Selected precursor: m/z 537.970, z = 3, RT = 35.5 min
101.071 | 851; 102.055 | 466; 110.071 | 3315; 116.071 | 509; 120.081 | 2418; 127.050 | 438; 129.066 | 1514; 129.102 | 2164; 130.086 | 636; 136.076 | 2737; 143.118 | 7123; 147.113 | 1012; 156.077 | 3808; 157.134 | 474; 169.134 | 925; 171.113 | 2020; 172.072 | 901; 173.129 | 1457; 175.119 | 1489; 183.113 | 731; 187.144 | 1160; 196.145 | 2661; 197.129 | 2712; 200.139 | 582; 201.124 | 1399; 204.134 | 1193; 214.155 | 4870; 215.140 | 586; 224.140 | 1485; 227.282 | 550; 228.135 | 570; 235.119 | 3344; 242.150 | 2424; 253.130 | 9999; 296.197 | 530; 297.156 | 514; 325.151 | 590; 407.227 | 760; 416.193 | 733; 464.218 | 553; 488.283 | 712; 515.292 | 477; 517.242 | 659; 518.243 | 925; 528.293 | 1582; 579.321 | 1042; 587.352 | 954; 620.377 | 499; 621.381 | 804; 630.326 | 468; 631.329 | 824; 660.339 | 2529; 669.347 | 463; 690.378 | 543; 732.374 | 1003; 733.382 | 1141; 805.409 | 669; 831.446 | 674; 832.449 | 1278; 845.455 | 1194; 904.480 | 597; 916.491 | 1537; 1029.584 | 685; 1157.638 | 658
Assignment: GLGNIGALAGKPVMEGK
Reliability: 0.99
Elemental formula: C70H122N20O21S
Intensity explained: 29%
Cleavages seen: 10 of 16
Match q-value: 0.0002
Precursor neutral mass: 1610.888 Da
Specificity: one end was not made by the enzyme
Explained peaks:
Imm-E 102.055
y1-H2O 129.102
y1-NH3 130.086
a2 143.118
y1 147.113
b2 171.113
a3 200.139
y2 204.134
b3 228.135
int IGA 242.150
b4-NH3 325.151
y4 464.218
y10 2+ 515.292
y12 2+ 579.321
y6 660.339
y8 845.455
y9 916.491
y10 1029.584
y12 1157.638

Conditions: Enzyme used for proteolysis: trypsin. Fragmentation method: HCD.